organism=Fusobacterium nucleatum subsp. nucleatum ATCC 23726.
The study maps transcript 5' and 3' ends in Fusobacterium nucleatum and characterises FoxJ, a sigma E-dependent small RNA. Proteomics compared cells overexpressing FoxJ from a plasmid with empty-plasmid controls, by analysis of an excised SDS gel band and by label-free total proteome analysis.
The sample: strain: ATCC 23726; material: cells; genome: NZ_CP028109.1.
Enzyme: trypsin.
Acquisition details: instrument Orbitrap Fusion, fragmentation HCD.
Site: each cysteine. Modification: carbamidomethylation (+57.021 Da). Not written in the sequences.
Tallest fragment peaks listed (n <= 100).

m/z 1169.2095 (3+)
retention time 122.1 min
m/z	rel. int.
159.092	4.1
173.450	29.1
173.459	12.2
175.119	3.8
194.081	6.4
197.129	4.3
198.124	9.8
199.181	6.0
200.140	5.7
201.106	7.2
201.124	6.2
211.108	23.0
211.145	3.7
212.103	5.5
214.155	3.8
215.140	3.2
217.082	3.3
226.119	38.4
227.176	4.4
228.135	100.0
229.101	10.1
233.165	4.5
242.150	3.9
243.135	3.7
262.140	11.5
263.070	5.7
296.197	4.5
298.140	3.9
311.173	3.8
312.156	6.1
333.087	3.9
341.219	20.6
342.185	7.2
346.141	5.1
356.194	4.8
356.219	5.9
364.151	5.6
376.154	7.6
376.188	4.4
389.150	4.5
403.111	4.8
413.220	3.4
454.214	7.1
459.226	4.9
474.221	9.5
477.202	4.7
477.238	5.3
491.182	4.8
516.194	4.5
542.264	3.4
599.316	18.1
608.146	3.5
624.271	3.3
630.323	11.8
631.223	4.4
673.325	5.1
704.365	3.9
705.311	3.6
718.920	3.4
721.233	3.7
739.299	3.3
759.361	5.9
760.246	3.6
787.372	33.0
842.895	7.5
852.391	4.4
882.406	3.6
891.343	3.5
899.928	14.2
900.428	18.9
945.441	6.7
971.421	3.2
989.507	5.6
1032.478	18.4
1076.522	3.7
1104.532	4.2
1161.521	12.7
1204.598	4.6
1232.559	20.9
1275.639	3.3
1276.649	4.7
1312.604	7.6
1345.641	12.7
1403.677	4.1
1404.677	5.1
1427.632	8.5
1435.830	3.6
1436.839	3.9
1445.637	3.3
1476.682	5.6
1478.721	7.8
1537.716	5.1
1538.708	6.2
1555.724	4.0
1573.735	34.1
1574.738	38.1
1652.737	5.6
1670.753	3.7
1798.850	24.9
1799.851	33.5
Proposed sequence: VQIFDTLM(ox)DLDDDGIPQPMLAESWERPDDK (prob. 0.99)
Elemental formula: C152H233N37O54S2; Precursor mass error: +0.0 ppm; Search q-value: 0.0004; From protein: ABC transporter, substrate-binding protein, family 5 (oppA3, D5RBV3); Position in protein: 66-95; Species: Fusobacterium nucleatum; Neutral mass: 3504.607 Da; Residues the ladder does not order: V1-Q2, F4-T6, L7-I15, P16-Q17, P27-D28, D29-K30
Peak annotations:
m/z 159.092: imm(W)
m/z 197.129: internal TL-H2O
m/z 198.124: internal PQ-CO
m/z 200.140: a2
m/z 211.108: b2-NH3
m/z 211.145: internal IP
m/z 214.155: internal QI-CO
m/z 215.140: internal TL
m/z 217.082: internal DT
m/z 226.119: internal PQ
m/z 228.135: b2
m/z 229.101: y4-NH3++
m/z 242.150: internal QI
m/z 262.140: y2
m/z 263.070: internal M(ox)D
m/z 341.219: b3
m/z 342.185: internal PML
m/z 346.141: internal FDT-H2O
m/z 364.151: internal FDT
m/z 376.154: internal LM(ox)D
m/z 376.188: internal IFD
m/z 403.111: internal DDDG
m/z 413.220: internal PMLA
m/z 454.214: internal PQPM
m/z 474.221: y4
m/z 477.202: internal DTLM(ox)
m/z 477.238: internal IFDT
m/z 491.182: internal M(ox)DLD
m/z 542.264: internal PMLAE
m/z 630.323: y5
m/z 673.325: y11++
m/z 704.365: b6
m/z 759.361: y6
m/z 787.372: y13++
m/z 842.895: y14-NH3++
m/z 899.928: y15++
m/z 900.428: y15++ iso1
m/z 945.441: y7
m/z 1032.478: y8
m/z 1161.521: y9
m/z 1232.559: y10
m/z 1345.641: y11
m/z 1476.682: y12
m/z 1555.724: y13-H2O
m/z 1573.735: y13
m/z 1574.738: y13 iso1
m/z 1798.850: y15
m/z 1799.851: y15 iso1